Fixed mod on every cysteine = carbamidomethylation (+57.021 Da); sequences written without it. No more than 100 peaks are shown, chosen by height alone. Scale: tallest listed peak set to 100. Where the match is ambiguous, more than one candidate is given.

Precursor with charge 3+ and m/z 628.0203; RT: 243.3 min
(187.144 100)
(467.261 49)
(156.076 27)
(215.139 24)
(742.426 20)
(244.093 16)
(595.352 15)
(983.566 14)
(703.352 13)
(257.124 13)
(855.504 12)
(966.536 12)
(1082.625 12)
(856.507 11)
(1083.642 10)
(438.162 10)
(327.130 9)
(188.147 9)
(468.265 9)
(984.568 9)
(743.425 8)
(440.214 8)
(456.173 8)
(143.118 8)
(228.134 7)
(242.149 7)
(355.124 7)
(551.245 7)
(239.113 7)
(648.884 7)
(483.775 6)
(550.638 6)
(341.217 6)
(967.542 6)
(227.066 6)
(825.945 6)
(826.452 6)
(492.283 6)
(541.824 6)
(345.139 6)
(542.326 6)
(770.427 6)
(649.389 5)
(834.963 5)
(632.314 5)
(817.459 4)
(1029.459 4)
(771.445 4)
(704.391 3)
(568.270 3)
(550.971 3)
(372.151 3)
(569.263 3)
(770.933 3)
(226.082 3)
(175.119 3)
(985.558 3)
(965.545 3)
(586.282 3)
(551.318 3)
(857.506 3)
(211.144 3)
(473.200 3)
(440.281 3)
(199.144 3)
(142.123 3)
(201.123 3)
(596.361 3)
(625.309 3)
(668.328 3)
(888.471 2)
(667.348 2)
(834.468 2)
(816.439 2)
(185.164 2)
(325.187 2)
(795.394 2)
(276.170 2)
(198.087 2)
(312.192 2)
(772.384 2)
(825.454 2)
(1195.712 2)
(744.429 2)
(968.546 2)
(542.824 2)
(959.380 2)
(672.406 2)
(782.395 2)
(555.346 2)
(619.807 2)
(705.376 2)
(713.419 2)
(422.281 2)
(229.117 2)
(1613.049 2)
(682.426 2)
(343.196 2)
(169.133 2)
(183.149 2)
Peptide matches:
1. TLQDQTLVQIFKPLTH (prob. 0.99)
Modified residues: none | Monoisotopic mass: 1881.0360 Da | Cleavages seen: 12 of 15 | Source protein: PHD finger protein 3 (PHF3, Q92576) | Location: 579-594 | Measured neutral mass: 1881.039 Da
Identified fragments: 187.144 = a2, 467.261 = y4, 156.076 = y1, 215.139 = b2, 742.426 = y6, 244.093 = internal-QD, 595.352 = y5, 983.566 = y8, 257.124 = y2, 855.504 = y7, 966.536 = y8-NH3, 1082.625 = y9, 856.507 = y7 isotope, 327.130 = internal-DQT-H2O, 188.147 = a2 isotope, 468.265 = y4 isotope, 984.568 = y8 isotope, 743.425 = y6 isotope, 440.214 = b4-H2O, 228.134 = internal-VQ, 242.149 = internal-LQ, 239.113 = y2-H2O, 648.884 = y11++, 483.775 = y8-NH3++, 341.217 = internal-LVQ, 967.542 = y8-NH3 isotope, 825.945 = y14-NH3++, 826.452 = y14-NH3++ isotope, 492.283 = y8++, 541.824 = y9++, 345.139 = internal-DQT, 542.326 = y9++ isotope, 770.427 = y13++, 649.389 = y11++ isotope, 704.391 = y12-NH3++, 568.270 = b5-H2O, 372.151 = internal-QDQ, 569.263 = b5-NH3, 770.933 = y13++ isotope, 965.545 = y8-H2O, 586.282 = b5, 857.506 = y7 2nd isotope, 211.144 = internal-PL, 473.200 = internal-QDQT, 596.361 = y5 isotope, 834.468 = y14++, 325.187 = b3-H2O, 276.170 = internal-FK, 312.192 = internal-PLT, 825.454 = y14-H2O++, 1195.712 = y10, 744.429 = y6 2nd isotope, 968.546 = y8-NH3 2nd isotope, 542.824 = y9++ 2nd isotope, 782.395 = b7-H2O, 343.196 = b3, 183.149 = internal-PL-CO

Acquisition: The specimen is from Homo sapiens. Recorded for this sample: strain: LoVo. Fragment ions were generated by HCD.